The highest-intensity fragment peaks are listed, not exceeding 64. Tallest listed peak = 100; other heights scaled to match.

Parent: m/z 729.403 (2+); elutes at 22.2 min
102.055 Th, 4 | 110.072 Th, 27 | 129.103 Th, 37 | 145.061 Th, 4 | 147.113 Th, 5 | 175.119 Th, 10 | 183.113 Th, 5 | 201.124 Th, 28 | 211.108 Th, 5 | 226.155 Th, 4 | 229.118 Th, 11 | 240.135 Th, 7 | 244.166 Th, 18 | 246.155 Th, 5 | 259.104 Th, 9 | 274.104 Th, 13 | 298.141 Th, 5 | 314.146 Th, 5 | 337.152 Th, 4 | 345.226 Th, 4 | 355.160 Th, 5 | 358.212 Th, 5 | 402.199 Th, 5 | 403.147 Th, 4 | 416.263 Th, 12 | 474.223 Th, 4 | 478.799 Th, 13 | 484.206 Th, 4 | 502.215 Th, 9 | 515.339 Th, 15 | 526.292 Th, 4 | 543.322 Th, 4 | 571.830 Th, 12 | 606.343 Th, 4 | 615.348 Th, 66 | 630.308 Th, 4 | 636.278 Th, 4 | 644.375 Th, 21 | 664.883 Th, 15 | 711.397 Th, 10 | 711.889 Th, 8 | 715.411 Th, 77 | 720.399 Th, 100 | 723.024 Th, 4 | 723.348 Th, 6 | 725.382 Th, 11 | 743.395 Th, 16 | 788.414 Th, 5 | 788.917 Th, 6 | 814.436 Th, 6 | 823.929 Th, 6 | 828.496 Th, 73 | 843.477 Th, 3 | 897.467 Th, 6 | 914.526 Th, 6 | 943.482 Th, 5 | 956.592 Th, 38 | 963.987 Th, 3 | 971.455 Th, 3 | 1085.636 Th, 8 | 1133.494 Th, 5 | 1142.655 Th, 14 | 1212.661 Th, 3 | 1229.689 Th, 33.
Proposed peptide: EVSGEKLAEVAVAR
Match probability: 99%
PTMs: none | Formula: C62H108N18O22 | Intensity explained: 75% | Bonds covered: 13 of 13 | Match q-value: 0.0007
Labelled peaks: 102.06 (a1), 145.06 (internal-SG), 175.12 (y1), 201.12 (a2), 211.11 (b2-H2O), 229.12 (b2), 246.16 (y2), 274.10 (internal-SGE), 298.14 (b3-H2O), 345.23 (y3), 355.16 (b4-H2O), 358.21 (y7^2), 402.20 (internal-SGEK), 416.26 (y4), 474.22 (a5), 478.80 (y9^2), 484.21 (b5-H2O), 502.22 (b5), 543.32 (y10^2), 571.83 (y11^2), 606.34 (y12-H2O^2), 615.35 (y12^2), 630.31 (b6), 644.38 (y6), 664.88 (y13^2), 715.41 (y7), 720.40 (precursor-H2O^2), 725.38 (b7-H2O), 743.40 (b7), 814.44 (b8), 828.50 (y8), 943.48 (b9), 956.59 (y9), 1085.64 (y10), 1142.66 (y11), 1212.66 (b12), 1229.69 (y12)

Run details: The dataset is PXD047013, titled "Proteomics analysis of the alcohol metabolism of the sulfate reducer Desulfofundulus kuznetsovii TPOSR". Sample source (organism): Desulfofundulus sp. TPOSR. The protease used was trypsin. MS2 spectra: HCD, acquired on Orbitrap Exploris 480.